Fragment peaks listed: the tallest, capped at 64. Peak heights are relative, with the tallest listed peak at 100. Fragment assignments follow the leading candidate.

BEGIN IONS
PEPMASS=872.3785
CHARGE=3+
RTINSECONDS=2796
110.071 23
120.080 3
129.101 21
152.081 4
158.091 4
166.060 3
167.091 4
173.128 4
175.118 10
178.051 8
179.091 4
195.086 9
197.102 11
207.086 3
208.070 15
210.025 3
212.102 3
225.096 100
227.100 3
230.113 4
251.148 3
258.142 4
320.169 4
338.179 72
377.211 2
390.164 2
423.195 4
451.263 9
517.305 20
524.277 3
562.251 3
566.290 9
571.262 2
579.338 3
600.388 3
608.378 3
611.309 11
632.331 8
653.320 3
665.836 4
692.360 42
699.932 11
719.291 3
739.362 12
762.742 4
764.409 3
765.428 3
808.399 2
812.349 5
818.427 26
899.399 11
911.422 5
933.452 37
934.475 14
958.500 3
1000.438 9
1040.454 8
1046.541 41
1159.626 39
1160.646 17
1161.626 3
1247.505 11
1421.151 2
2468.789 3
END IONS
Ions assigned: 175.12 = y1, 377.21 = y3, 524.28 = y4, 611.31 = y5, 739.36 = y7, 899.40 = y8, 1000.44 = y9, 1247.51 = y11, 423.20 = b3, 212.10 = b3^2+, 812.35 = b6, 911.42 = b7, 1040.45 = b8, 571.26 = b9^2+, 158.09 = y1-NH3, 562.25 = b9-H2O^2+, 110.07 = imm(H), 120.08 = imm(F)
Top candidate: DIH(cam)PEYVETQVSC(cam)TC(cam)GASFTTR
Certainty: tentative, 40%
Other contenders: (cam)-DIHPEYVETQVSC(cam)TC(cam)GASFTTR (speculative, 25%); D(cam)IHPEYVETQVSC(cam)TC(cam)GASFTTR (speculative, 5%); something else (speculative, 30%)
The doubt is over which residue is modified.
Measured neutral mass: 2614.114 Da

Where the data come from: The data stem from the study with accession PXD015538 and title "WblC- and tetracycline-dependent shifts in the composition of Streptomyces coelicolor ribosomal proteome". The sample was prepared from Streptomyces coelicolor A3(2). Cleaved with trypsin. Data were collected with HCD fragmentation on Q Exactive.